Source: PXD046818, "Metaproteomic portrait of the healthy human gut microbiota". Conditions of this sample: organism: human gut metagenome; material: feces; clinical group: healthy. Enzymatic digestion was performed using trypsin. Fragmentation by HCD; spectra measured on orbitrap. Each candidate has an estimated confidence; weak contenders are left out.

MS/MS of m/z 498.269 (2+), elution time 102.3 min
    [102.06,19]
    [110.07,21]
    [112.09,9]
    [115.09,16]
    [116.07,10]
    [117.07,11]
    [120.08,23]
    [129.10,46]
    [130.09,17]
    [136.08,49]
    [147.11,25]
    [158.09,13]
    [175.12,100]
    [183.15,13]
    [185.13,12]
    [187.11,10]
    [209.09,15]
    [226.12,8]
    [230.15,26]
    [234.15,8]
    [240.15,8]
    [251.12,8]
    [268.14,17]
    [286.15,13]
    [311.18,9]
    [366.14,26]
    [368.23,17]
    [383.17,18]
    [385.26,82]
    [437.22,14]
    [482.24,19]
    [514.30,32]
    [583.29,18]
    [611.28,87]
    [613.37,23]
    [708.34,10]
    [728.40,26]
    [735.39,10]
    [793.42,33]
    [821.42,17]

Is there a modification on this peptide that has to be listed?
Yes - cyclisation to pyroglutamate on the N-terminus.

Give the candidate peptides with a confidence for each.
1) (pyro)-QRDVEPIR | 99%

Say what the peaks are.
102.06 = immonium E; 112.09 = immonium R-NH3; 158.09 = y1-NH3; 175.12 = y1; 240.15 = a2; 251.12 = b2-NH3; 268.14 = b2; 366.14 = b3-NH3; 368.23 = y3-NH3; 383.17 = b3; 385.26 = y3; 482.24 = b4; 514.30 = y4; 583.29 = a5; 611.28 = b5; 613.37 = y5; 708.34 = b6; 728.40 = y6; 793.42 = a7; 821.42 = b7

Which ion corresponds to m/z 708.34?
Peak at m/z 708.34, assigned b6: the first 6 residues (QRDVEP), charge 1+.

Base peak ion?
m/z 175.12, ion y1, the last residue (R), charge 1+.

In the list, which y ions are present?
y1, y3, y4, y5 and y6.

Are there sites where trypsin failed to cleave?
1 found, after R2.